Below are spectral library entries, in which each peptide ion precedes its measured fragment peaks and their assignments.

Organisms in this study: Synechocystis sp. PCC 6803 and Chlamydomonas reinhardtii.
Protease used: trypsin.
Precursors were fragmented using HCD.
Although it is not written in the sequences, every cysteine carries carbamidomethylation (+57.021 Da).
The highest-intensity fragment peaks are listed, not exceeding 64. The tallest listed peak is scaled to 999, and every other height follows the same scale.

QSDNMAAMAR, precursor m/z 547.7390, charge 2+
130.09=152
147.11=222
169.81=102
175.12=171 y1
196.89=87
226.27=999
226.29=314
331.60=102
377.20=125 y3
428.14=122 b4-NH3
448.23=355 y4
519.27=448 y5
538.73=247 parent-H2O(2+)
559.18=130 b5-NH3
650.31=239 y6
722.31=466
764.36=149
773.63=95
835.39=386
879.38=249 y8
920.48=124
966.41=164 y9
Match probability: 99%

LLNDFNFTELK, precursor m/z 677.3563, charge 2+
125.97=57
130.10=72
147.11=68 y1
187.14=88
199.18=509 a2
226.27=999
226.29=59
227.18=115 b2
229.70=57
407.69=58
490.29=98 y4
637.35=102 y5
669.82=63
751.39=84 y6
756.46=94
827.50=95
898.46=135 y7
988.25=65
1013.49=149 y8
1127.53=339 y9
1140.67=72
1391.39=95
Match probability: 99%

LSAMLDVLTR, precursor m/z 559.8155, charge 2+
120.08=195
129.10=84
131.08=98 SA-CO internal
155.12=83
159.08=115 SA internal
173.13=560 a2
175.09=80 AM-CO internal
175.12=132 y1
183.11=282 b2-H2O
188.19=69
201.12=253 b2
203.08=123 AM internal
217.14=103
226.28=999
254.15=345 b3-H2O
258.14=193
272.16=163 b3
276.17=129 y2
290.12=73 SAM internal
331.38=80
389.25=91 y3
403.23=100
405.99=74
488.32=413 y4
545.34=154
562.32=86
603.35=647 y5
658.42=116
663.38=103
689.28=83
716.43=747 y6
720.45=71
729.46=246
740.39=178
847.47=611 y7
860.50=267
918.50=782 y8
1005.54=667 y9
Match probability: 99%

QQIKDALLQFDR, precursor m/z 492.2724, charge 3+
120.08=89 immonium F
129.10=129
146.09=62
146.47=48
151.69=59
175.12=365 y1
180.07=51
190.83=52
192.98=45
196.17=49
226.27=615
226.28=348
239.11=91 b2-H2O
240.10=63 b2-NH3
274.14=103 y4-H2O(2+)
290.15=77 y2
317.40=57
325.19=52
332.69=68
352.20=63 b3-H2O
353.18=66 b3-NH3
365.11=56
367.71=67
376.23=583
411.95=49
428.25=144 IKDA internal
432.77=110
437.21=421 y3
513.33=72
522.13=53
530.23=69
547.26=82 y4-H2O
548.24=283 y4-NH3
565.27=999 y4
595.32=70 b5-H2O
596.30=118 b5-NH3
619.07=57
643.32=116
667.34=209 b6-NH3
678.35=614 y5
684.37=63 b6
779.44=94 b7-H2O
780.42=208 b7-NH3
791.45=74 y6
862.48=59 y7
1512.19=54
Match probability: 99%

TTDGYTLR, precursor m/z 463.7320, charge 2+
120.08=27
129.07=16
129.10=29
130.09=456
136.08=54 immonium Y
139.09=13
140.07=20
141.07=32
152.17=14
157.10=173
157.10=22
158.09=26 y1-NH3
159.08=36
171.08=23
173.05=16 DG internal
175.11=356 a2
175.12=144 y1
184.11=15
185.09=93 b2-H2O
189.09=34 TD-CO internal
203.10=147 b2
217.08=37 TD internal
224.10=13
226.26=18
226.27=188
256.09=40 TDG-H2O internal
274.10=26 TDG internal
288.20=36 y2
300.12=25 b3-H2O
322.14=17 GYT internal
336.12=22 DGY internal
338.18=49
372.22=21 y3-NH3
389.25=127 y3
419.16=27
432.71=67
532.24=15
552.31=93 y4
609.33=534 y5
706.35=56 y6-H2O
707.34=42
724.36=999 y6
766.64=16
781.38=18
807.39=34 y7-H2O
825.41=182 y7
835.39=30
912.18=16
Match probability: 99%